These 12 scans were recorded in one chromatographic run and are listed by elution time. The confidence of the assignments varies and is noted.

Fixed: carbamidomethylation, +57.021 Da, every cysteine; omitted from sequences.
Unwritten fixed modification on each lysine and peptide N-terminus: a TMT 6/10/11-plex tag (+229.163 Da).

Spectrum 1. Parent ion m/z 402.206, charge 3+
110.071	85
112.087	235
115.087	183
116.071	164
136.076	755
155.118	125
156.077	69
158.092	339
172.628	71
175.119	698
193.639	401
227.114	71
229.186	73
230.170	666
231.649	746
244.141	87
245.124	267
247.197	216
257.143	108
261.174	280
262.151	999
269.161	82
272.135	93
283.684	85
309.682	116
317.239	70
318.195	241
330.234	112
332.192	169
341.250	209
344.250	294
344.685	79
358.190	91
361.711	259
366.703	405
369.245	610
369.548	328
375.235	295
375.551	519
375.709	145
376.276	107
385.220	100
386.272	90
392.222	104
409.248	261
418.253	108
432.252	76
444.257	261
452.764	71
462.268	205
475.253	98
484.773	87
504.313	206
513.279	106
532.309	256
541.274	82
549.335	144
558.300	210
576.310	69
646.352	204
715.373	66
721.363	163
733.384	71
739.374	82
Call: RYNS(+79.97)LSR, probability 98%
Explained peaks: {"112.087": "R-NH3 immonium", "136.076": "Y immonium", "158.092": "y1-NH3", "175.119": "y1", "193.639": "b1²⁺", "230.170": "whole tag", "244.141": "y2-H2O", "245.124": "y2-NH3", "262.151": "y2", "332.192": "b3²⁺", "366.703": "b4-H3PO4²⁺", "369.548": "precursor-H3PO4³⁺", "375.235": "y3", "386.272": "b1", "444.257": "y4-H3PO4", "532.309": "b2-NH3", "549.335": "b2", "558.300": "y5-H3PO4", "646.352": "b3-NH3", "721.363": "y6-H3PO4"}

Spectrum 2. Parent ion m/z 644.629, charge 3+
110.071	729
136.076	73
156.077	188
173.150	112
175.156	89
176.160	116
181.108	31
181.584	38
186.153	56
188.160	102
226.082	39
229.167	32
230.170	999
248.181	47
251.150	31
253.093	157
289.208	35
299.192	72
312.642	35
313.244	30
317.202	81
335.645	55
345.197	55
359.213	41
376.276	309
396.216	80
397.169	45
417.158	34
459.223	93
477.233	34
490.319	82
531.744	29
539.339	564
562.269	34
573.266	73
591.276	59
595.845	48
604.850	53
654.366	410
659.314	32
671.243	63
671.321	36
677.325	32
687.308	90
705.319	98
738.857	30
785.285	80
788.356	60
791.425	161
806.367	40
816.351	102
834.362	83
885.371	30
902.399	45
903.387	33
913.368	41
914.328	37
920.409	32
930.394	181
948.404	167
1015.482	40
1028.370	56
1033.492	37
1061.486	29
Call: S(+79.97)CNNENIHDYK, probability 99%
Explained peaks: {"110.071": "H immonium", "136.076": "Y immonium", "230.170": "whole tag", "251.150": "int(IH)", "253.093": "int(HD)", "376.276": "y1", "396.216": "y4²⁺", "397.169": "b1", "459.223": "b2-H3PO4", "539.339": "y2", "573.266": "b3-H3PO4", "654.366": "y3", "671.243": "b3", "687.308": "b4-H3PO4", "785.285": "b4", "791.425": "y4", "816.351": "b5-H3PO4", "914.328": "b5", "930.394": "b6-H3PO4", "1028.370": "b6"}

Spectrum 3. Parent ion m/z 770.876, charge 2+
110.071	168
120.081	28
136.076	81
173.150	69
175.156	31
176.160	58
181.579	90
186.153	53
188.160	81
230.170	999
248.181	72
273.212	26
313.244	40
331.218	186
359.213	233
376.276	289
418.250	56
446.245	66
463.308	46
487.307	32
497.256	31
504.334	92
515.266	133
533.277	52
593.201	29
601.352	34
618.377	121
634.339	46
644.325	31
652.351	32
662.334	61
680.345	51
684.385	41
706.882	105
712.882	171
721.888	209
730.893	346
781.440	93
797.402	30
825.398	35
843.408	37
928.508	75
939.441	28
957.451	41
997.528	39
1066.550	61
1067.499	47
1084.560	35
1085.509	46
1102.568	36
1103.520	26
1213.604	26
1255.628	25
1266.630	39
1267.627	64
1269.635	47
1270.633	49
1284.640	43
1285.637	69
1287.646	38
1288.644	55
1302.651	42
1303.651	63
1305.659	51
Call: ESS(+79.97)FYNQK, probability 99%
Explained peaks: {"120.081": "F immonium", "136.076": "Y immonium", "230.170": "whole tag", "331.218": "a1", "359.213": "b1", "376.276": "y1", "418.250": "a2", "446.245": "b2", "487.307": "y2-NH3", "504.334": "y2", "515.266": "b3-H3PO4", "601.352": "y3-NH3", "618.377": "y3", "662.334": "b4-H3PO4", "721.888": "precursor-H3PO4²⁺", "781.440": "y4", "825.398": "b5-H3PO4", "928.508": "y5", "939.441": "b6-H3PO4", "997.528": "y6-H3PO4", "1067.499": "b7-H3PO4", "1084.560": "y7-H3PO4"}

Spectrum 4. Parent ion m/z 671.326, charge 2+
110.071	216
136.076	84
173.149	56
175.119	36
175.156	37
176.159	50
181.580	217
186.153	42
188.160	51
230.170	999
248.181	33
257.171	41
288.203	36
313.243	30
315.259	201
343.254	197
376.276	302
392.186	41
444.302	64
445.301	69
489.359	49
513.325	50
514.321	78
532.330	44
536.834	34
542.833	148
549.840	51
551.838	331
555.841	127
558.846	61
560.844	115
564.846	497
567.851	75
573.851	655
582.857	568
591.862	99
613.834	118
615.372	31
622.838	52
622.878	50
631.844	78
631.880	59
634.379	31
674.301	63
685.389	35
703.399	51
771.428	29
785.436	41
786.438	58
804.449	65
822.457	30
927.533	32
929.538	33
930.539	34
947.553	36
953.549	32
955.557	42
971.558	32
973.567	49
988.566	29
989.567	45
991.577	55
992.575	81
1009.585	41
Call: ITS(+79.97)TSS(+79.97)K, probability 55% / ITST(+79.97)SS(+79.97)K, probability 15% / ITS(+79.97)TS(+79.97)SK, probability 10%
Explained peaks (top candidate): {"230.170": "whole tag", "315.259": "a1", "343.254": "b1", "376.276": "y1", "444.302": "b2", "445.301": "y2-H3PO4", "513.325": "b3-H3PO4", "532.330": "y3-H3PO4"}

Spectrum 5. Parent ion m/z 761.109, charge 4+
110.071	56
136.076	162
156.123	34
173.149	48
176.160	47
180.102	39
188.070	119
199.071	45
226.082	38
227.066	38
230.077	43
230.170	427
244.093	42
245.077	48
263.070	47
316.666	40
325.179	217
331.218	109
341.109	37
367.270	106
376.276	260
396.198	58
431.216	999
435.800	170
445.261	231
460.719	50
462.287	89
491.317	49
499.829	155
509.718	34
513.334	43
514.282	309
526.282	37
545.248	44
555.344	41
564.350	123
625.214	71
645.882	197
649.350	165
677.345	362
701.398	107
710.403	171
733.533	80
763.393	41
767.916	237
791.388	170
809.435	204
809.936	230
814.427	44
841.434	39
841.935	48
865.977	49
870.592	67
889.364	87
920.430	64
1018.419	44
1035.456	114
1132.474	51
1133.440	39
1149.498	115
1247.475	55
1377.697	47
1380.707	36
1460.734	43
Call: TNS(+79.97)YNEDNLM(+15.99)DEYEQHKK, probability 99%
Explained peaks: {"110.071": "H immonium", "136.076": "Y immonium", "226.082": "int(NE-H2O)", "227.066": "int(ED-H2O)", "230.077": "int(DN)", "230.170": "whole tag", "244.093": "int(NE)", "245.077": "int(ED)", "263.070": "int(M(+15.99)D)", "331.218": "b1", "367.270": "y2²⁺", "376.276": "y1", "435.800": "y3²⁺", "445.261": "b2", "491.317": "y4-NH3²⁺", "499.829": "y4²⁺", "514.282": "b3-H3PO4", "555.344": "y5-H2O²⁺", "564.350": "y5²⁺", "645.882": "y6²⁺", "677.345": "b4-H3PO4", "701.398": "y7-H2O²⁺", "710.403": "y7²⁺", "733.533": "y2", "767.916": "y8²⁺", "791.388": "b5-H3PO4", "809.435": "y9-CH4SO²⁺", "809.936": "y9-CH4SO²⁺+i", "841.434": "y9²⁺", "841.935": "y9²⁺+i", "870.592": "y3", "889.364": "b5", "920.430": "b6-H3PO4", "1035.456": "b7-H3PO4", "1133.440": "b7", "1149.498": "b8-H3PO4", "1247.475": "b8"}

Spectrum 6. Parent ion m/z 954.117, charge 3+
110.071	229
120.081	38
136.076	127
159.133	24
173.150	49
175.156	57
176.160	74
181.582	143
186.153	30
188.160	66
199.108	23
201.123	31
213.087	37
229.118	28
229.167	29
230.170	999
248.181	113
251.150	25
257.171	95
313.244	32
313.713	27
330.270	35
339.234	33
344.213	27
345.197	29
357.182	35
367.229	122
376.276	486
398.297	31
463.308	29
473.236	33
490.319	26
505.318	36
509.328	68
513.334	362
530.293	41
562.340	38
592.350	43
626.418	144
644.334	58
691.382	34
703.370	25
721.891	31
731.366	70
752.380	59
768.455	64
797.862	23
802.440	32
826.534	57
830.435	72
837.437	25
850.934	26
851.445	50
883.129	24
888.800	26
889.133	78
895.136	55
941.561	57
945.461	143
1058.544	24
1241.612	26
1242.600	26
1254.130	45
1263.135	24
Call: HYNSVDIS(+79.97)NEGS(+79.97)NLDSIIHK, probability 99%
Explained peaks: {"110.071": "H immonium", "136.076": "Y immonium", "201.123": "int(SI)", "229.118": "int(DI)", "230.170": "whole tag", "251.150": "int(IH)", "257.171": "y2²⁺", "313.713": "y3²⁺", "339.234": "a1", "357.182": "b4-H2O²⁺", "367.229": "b1", "376.276": "y1", "473.236": "b6²⁺", "513.334": "y2", "530.293": "b2", "626.418": "y3", "644.334": "b3", "703.370": "a4", "731.366": "b4", "752.380": "y11-H2O²⁺", "802.440": "a5", "826.534": "y5", "830.435": "b5", "941.561": "y6", "945.461": "b6", "1058.544": "b7", "1241.612": "b9-H3PO4"}

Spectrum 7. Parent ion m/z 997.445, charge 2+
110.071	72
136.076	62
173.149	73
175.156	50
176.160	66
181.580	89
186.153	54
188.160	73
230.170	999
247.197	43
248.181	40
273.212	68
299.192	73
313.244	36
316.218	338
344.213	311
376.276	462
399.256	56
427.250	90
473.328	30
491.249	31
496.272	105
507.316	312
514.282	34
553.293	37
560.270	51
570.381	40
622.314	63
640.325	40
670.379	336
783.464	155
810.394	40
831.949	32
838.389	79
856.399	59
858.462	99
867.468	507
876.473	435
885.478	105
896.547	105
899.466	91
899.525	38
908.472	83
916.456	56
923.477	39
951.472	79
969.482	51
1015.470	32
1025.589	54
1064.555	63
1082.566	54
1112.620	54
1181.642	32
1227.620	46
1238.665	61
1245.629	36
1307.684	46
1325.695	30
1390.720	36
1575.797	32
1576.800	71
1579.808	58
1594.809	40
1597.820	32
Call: NM(+15.99)S(+79.97)GS(+79.97)SELLYMK, probability 90% / NM(+15.99)S(+79.97)GSS(+79.97)ELLYMK, probability 5%
Explained peaks (top candidate): {"136.076": "Y immonium", "230.170": "whole tag", "316.218": "a1", "344.213": "b1", "376.276": "y1", "427.250": "b2-CH4SO", "491.249": "b2", "507.316": "y2", "560.270": "b3-H3PO4", "670.379": "y3", "783.464": "y4", "896.547": "y5", "1025.589": "y6", "1112.620": "y7", "1181.642": "y8-H3PO4", "1238.665": "y9-H3PO4"}

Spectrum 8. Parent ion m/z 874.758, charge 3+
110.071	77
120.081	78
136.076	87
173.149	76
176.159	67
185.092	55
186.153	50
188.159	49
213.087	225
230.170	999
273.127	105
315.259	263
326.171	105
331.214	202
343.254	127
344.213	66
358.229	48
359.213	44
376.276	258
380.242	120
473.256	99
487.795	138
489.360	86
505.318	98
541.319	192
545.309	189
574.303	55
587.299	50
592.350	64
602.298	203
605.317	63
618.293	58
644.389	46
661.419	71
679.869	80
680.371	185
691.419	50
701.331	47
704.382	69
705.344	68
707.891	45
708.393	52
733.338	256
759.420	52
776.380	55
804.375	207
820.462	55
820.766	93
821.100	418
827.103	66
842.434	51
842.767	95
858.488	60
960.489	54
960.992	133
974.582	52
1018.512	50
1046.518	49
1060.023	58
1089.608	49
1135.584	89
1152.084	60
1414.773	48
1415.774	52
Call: IM(+15.99)DYLS(+79.97)CPLDDVVDREK, probability 65% / IM(+15.99)DY(+79.97)LSCPLDDVVDREK, probability 35%
Explained peaks (top candidate): {"136.076": "Y immonium", "230.170": "whole tag", "315.259": "a1", "326.171": "int(PLD)", "331.214": "y3²⁺", "343.254": "b1", "376.276": "y1", "487.795": "y6²⁺", "505.318": "y2", "541.319": "b3-CH4SO", "545.309": "y7²⁺", "605.317": "b3", "644.389": "y3-NH3", "661.419": "y3", "704.382": "b4-CH4SO", "707.891": "y10²⁺", "708.393": "y10²⁺+i", "759.420": "y4-NH3", "858.488": "y5-NH3", "960.489": "y14-H3PO4²⁺", "974.582": "y6", "1089.608": "y7", "1414.773": "y10", "1415.774": "y10+i"}

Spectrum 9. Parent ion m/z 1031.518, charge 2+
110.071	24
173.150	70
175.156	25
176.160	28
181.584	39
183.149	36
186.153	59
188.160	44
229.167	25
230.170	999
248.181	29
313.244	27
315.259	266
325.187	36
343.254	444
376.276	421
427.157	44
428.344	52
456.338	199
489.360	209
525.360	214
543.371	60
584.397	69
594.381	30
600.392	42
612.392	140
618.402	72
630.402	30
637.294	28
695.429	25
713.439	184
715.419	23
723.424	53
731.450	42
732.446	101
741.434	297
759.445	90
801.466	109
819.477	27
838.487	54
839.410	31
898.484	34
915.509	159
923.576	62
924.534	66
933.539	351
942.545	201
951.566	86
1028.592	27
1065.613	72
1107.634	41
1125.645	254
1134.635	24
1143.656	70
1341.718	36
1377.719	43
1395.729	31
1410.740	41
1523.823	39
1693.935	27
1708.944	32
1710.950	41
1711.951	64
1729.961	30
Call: LLS(+79.97)SEPINS(+79.97)NEIK, probability 50% / LLSS(+79.97)EPINS(+79.97)NEIK, probability 50%
Explained peaks (top candidate): {"230.170": "whole tag", "315.259": "a1", "325.187": "int(PIN)", "343.254": "b1", "376.276": "y1", "428.344": "a2", "456.338": "b2", "489.360": "y2", "525.360": "b3-H3PO4", "600.392": "y3-H2O", "612.392": "b4-H3PO4", "618.402": "y3", "715.419": "y4-NH3", "732.446": "y4", "741.434": "b5-H3PO4", "801.466": "y5-H3PO4", "838.487": "b6-H3PO4", "839.410": "b5", "915.509": "y6-H3PO4", "951.566": "b7-H3PO4", "1028.592": "y7-H3PO4", "1065.613": "b8-H3PO4", "1125.645": "y8-H3PO4", "1341.718": "y10-H3PO4"}

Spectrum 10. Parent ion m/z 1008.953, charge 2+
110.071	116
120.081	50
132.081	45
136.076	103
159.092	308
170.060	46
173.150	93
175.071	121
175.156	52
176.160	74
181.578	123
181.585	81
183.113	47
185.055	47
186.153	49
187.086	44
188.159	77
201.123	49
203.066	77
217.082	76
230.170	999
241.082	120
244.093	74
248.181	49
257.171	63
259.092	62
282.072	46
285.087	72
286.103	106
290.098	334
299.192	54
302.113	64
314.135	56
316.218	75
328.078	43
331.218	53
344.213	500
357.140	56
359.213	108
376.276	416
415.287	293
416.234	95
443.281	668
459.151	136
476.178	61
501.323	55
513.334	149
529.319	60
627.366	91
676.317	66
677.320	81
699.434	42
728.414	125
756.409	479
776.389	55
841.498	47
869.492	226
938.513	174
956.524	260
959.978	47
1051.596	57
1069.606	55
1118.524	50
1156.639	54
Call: NVPSEISISESAWDS(+79.97)S, probability 60% / NVPSEISISESAWDSS(+79.97), probability 20% / NVPSEISISES(+79.97)AWDSS, probability 20%
Explained peaks (top candidate): {"159.092": "W immonium", "175.071": "y2-H3PO4", "183.113": "int(IS-H2O)", "201.123": "int(IS)", "217.082": "int(SE)", "230.170": "whole tag", "290.098": "y3-H3PO4", "302.113": "int(WD)", "314.135": "int(PSE)", "316.218": "a1", "344.213": "b1", "415.287": "a2", "443.281": "b2", "476.178": "y4-H3PO4", "627.366": "b4", "728.414": "a5", "756.409": "b5", "841.498": "a6", "869.492": "b6", "938.513": "b7-H2O", "956.524": "b7", "1051.596": "b8-H2O", "1069.606": "b8", "1156.639": "b9"}

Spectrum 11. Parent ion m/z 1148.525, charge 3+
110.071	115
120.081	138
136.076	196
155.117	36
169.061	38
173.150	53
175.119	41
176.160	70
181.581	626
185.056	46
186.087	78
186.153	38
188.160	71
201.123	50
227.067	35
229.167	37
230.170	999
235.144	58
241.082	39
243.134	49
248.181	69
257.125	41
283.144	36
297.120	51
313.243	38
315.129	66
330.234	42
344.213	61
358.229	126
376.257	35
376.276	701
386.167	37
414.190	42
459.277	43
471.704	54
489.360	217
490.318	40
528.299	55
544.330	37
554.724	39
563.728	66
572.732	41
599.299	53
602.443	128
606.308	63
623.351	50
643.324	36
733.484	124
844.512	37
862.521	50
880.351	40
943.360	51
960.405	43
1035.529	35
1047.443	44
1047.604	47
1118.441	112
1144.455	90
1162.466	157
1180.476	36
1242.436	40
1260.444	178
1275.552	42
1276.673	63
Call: QTS(+79.97)DSDDSDIEANAFYVDNGQEMLIK, probability 75% / QTSDS(+79.97)DDSDIEANAFYVDNGQEMLIK, probability 20%
Explained peaks (top candidate): {"120.081": "F immonium", "136.076": "Y immonium", "186.087": "int(AN)", "230.170": "whole tag", "243.134": "int(IE)", "257.125": "int(ANA)", "297.120": "int(EAN-H2O)", "315.129": "int(EAN)", "330.234": "a1", "358.229": "b1", "376.276": "y1", "386.167": "int(EANA)", "459.277": "b2", "489.360": "y2", "528.299": "b3-H3PO4", "602.443": "y3", "643.324": "b4-H3PO4", "733.484": "y4", "844.512": "y5-H2O", "862.521": "y5", "943.360": "b6", "960.405": "b7-H3PO4", "1047.443": "b8-H3PO4", "1047.604": "y7", "1162.466": "b9-H3PO4", "1242.436": "b9-H2O", "1260.444": "b9", "1275.552": "b10-H3PO4", "1276.673": "y9"}

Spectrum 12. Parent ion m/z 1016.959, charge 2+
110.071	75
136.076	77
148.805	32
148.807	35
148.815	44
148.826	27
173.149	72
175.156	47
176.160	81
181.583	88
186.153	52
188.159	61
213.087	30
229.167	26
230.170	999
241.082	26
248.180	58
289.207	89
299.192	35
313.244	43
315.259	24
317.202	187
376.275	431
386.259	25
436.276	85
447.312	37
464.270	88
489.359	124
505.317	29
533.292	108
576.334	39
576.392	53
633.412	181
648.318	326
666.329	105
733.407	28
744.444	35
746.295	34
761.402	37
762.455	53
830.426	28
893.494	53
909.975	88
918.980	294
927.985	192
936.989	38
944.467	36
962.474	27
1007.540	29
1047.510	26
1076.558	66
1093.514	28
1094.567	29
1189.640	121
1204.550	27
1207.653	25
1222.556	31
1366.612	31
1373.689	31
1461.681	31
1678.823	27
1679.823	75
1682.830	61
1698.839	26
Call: SFS(+79.97)DIS(+79.97)NMEGSLK, probability 99%
Explained peaks: {"230.170": "whole tag", "289.207": "a1", "317.202": "b1", "376.275": "y1", "436.276": "a2", "464.270": "b2", "489.359": "y2", "533.292": "b3-H3PO4", "576.392": "y3", "633.412": "y4", "648.318": "b4-H3PO4", "744.444": "y5-H2O", "746.295": "b4", "761.402": "b5-H3PO4", "762.455": "y5", "893.494": "y6", "1007.540": "y7", "1076.558": "y8-H3PO4", "1189.640": "y9-H3PO4"}

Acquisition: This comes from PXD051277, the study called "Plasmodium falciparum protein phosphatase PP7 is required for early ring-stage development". The sample comes from Plasmodium falciparum 3D7. The study examines the role of the calcium-dependent phosphatase PP7 in asexual blood-stage Plasmodium falciparum using a rapamycin-inducible DiCre gene disruption line. Schizonts from vehicle (DMSO) and rapamycin-treated PP7-HA:loxP parasites (five replicates each) were pooled into one TMT10plex set for phosphoproteomics, so each run mixes both conditions. Saponin-lysed schizont pellets, urea lysis, LysC/trypsin digestion, TMT10plex labelling and pooling, SMOAC (TiO2 then Fe-NTA) phosphopeptide enrichment, basic reversed-phase fractionation; Orbitrap Eclipse with HCD MS2 or SPS-MS3 acquisition. The sample: strain: 3D7 DiCre PP7-HA:loxP; material: schizonts (saponin-lysed parasite pellet); medium: RPMI 1640 with Albumax II in human erythrocytes; extract: SMOAC phosphopeptide enrichment, basic reversed-phase fractionation; tmt channels: vehicle (DMSO) vs rapamycin-induced PP7 disruption, 5 each; fraction: fraction 4. The digesting enzyme was trypsin. How were the spectra acquired? On Orbitrap Eclipse, using HCD.